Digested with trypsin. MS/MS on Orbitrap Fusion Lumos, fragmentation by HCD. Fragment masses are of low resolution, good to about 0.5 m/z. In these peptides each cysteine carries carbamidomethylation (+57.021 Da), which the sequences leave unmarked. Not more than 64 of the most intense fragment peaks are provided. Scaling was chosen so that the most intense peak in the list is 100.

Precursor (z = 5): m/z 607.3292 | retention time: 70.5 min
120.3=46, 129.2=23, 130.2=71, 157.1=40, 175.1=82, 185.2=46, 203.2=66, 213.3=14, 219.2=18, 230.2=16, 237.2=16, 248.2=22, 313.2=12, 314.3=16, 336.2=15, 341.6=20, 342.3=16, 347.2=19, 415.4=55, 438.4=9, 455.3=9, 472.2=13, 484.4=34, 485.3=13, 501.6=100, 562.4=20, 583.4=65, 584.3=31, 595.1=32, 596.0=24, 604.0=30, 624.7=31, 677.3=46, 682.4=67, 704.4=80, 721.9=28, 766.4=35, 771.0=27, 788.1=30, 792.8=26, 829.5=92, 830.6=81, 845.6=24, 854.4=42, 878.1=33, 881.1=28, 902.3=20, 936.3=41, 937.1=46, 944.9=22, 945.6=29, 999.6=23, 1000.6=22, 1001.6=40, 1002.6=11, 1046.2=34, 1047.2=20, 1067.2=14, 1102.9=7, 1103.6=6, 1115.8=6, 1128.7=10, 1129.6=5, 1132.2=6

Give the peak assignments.
120.3  imm F
129.2  y1-H2O
175.1  a2
203.2  b2
230.2  y2-H2O
237.2  b5++
248.2  y2
313.2  b3-H2O
347.2  y3
415.4  y7++
455.3  b5-H2O
484.4  y4
485.3  y4 isotope
583.4  y5
584.3  y5 isotope
604.0  p-H2O^5
682.4  y6
792.8  y21+++
829.5  y7
878.1  y24+++
999.6  y9
1046.2  b20++
1102.9  b21++
1128.7  y10
1129.6  y10 isotope
1132.2  y20++

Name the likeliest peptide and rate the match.
TTQAAAIIDHERIALGNEEGLFVVHVTK [99%]